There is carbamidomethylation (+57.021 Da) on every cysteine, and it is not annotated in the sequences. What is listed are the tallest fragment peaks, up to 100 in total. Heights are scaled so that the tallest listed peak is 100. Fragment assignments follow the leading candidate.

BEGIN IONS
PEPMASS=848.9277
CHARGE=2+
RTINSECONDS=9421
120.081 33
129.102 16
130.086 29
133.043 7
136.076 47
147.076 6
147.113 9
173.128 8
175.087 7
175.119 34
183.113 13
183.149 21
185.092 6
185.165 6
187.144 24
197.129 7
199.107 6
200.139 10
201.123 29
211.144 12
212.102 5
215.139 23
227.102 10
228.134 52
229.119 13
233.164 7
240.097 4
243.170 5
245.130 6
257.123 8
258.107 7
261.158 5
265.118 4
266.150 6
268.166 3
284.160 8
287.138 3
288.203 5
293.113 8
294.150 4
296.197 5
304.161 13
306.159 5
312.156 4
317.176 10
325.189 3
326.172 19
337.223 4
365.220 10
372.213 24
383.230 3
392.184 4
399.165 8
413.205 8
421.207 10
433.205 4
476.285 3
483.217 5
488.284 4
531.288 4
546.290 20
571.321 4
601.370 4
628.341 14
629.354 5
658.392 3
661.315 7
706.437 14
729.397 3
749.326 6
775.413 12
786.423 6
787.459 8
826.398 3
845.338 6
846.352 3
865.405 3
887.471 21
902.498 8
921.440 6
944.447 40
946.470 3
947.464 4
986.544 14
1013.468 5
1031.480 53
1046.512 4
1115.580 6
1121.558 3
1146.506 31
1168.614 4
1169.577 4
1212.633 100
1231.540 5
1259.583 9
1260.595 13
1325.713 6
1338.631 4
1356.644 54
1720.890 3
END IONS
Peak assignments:
175.119: y1 +R
304.161: y2 +E
433.205: y3 +E
546.290: y4 +I
661.315: y5 +D
944.447: y7 +PW
1031.480: y8 +S
1146.506: y9 +D
1259.583: y10 +L
1356.644: y11 +P
228.134: b2 +LN
287.138: y2-NH3
1013.468: y8-H2O
1338.631: y11-H2O
200.139: a2
325.189: internal-NLP
326.172: internal-PLD
399.165: internal-PWD
413.205: internal-PLDS
1260.595: y10 iso1
First choice: LNLPLDSPWDIEER (confidence 99%)
Error: -3.5 ppm | Intensity explained: 33% | Backbone bonds with an ion: 11 of 13 | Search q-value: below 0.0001 | Protein: Ubiquitin-like modifier-activating enzyme 5 (G4VPP3) | Taxon: Schistosoma mansoni

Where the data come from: The material is from Schistosoma mansoni. Conditions of this sample: material: male posterior third (back end); time: adult, 45 days after mouse infection; sex: male. The protease here was trypsin.